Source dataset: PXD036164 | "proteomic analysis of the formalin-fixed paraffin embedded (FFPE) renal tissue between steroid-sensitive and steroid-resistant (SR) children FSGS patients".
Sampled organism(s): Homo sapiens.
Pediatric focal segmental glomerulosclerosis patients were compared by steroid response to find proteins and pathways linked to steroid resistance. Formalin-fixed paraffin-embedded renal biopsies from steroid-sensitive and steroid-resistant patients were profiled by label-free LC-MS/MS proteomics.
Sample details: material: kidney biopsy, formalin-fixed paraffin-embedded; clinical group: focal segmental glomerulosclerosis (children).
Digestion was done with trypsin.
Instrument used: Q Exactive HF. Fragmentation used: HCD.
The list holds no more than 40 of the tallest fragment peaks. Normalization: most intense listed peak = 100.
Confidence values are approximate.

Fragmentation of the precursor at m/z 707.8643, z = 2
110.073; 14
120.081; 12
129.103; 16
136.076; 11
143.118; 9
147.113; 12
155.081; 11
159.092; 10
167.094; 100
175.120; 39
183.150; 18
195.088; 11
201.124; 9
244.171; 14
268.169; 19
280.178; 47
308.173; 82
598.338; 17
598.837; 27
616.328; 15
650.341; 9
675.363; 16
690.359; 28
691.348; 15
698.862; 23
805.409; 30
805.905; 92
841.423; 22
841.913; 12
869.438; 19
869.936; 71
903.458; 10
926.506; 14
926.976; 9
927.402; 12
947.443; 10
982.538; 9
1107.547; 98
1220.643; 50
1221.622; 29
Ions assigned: {"110.073": "imm. H", "120.081": "imm. F", "167.094": "a1", "175.120": "y1", "280.178": "a2", "308.173": "b2", "698.862": "prec-H2O++", "903.458": "y8", "1107.547": "y10", "1220.643": "y11"}
Proposed peptides:
1. H[Carbamidomethyl]LGFQSAEEALR 0.35
Neutral mass: 1413.714 Da